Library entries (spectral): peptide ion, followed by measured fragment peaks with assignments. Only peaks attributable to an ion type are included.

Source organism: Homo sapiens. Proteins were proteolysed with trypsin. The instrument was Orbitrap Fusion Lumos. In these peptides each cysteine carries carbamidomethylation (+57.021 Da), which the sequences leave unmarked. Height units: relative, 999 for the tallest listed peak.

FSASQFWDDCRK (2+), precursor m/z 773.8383
147.112	150	y1
207.112	220	a2
217.097	331	b2-18
235.108	209	b2
288.130	143	b3-18
463.243	509	y3
578.268	340	y4
621.274	308	y9(2+)
656.789	287	y10(2+)
693.297	466	y5
700.300	148	y11(2+)
879.376	903	y6
1026.444	999	y7
1137.485	258	y8-17
1154.504	243	y8
1241.538	369	y9
1312.573	256	y10
Match probability: 99%